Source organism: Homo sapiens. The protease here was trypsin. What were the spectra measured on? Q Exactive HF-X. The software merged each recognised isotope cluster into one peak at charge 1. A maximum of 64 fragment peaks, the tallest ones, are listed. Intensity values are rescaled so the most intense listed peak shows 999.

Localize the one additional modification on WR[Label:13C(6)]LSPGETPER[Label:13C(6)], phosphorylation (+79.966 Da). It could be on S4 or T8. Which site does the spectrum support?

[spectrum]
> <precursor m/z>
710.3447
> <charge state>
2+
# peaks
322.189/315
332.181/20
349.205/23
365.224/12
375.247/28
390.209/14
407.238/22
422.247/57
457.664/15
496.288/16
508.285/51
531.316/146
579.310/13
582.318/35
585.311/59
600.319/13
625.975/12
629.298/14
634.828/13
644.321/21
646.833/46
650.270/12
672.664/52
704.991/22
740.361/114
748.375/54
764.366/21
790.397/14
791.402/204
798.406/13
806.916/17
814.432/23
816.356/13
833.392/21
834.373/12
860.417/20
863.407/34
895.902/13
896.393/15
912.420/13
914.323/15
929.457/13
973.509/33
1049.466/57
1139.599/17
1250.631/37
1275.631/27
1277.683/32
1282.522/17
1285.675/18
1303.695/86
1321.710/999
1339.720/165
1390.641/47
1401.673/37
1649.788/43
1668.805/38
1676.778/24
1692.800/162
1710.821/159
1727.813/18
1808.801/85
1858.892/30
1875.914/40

The assignment to S4 agrees with y4 at 508.285, b4 at 629.298 and y7 at 791.402, while the assignment to T8 does not. The site turns out to be S4: WR[Label:13C(6)]LS[Phospho]PGETPER[Label:13C(6)].

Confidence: very high
Assignments:
332.181  b2-NH3
349.205  b2
390.209  y3-NH3
407.238  y3
508.285  y4
531.316  b4-H3PO4
629.298  b4
791.402  y7
814.432  b7-H3PO4
860.417  y8-H3PO4
912.420  b7
973.509  y9-H3PO4